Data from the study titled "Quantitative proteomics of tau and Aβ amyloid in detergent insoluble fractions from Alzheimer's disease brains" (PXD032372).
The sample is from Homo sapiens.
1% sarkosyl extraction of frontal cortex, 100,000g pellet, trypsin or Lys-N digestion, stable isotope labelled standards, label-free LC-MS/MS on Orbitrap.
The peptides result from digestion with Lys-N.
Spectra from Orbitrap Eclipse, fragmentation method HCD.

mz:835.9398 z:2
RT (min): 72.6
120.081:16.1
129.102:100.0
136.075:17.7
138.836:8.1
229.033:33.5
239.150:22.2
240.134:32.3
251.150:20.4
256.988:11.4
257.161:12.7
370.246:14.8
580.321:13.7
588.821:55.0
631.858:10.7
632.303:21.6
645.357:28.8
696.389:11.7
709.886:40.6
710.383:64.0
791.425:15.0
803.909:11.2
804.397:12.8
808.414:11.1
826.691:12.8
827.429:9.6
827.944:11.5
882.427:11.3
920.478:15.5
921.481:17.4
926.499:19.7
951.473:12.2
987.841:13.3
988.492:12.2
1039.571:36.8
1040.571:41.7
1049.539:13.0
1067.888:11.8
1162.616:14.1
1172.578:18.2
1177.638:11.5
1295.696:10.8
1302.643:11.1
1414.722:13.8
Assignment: KQLEAIDQLHLEYA
Confidence in the match: firm, 99%
Other contenders: none found
Mods: none; Molecular formula: C75H119N19O24; Theoretical neutral mass: 1669.8675 Da; Precursor mass error: -1.5 ppm; Explained intensity: 55%; Bond coverage: 10 of 13; Source protein: Alpha-actinin-4 (ACTN4, O43707); Protein positions: 521-534; Stretches of unproven order: K1-Q2, A5-I6, D7-Q8
Marked peaks: y5 632.303; y8 988.492; y10 1172.578; y12 1414.722; b2 257.161; b3 370.246; b8 926.499; b9 1039.571; b10(2+) 588.821; b11(2+) 645.357; b12(2+) 709.886; b13(2+) 791.425; b2-H2O 239.150; b2-NH3 240.134; prec-NH3(2+) 827.429; int LH 251.150; immonium Y 136.075; b12(2+) iso1 710.383; b9 iso1 1040.571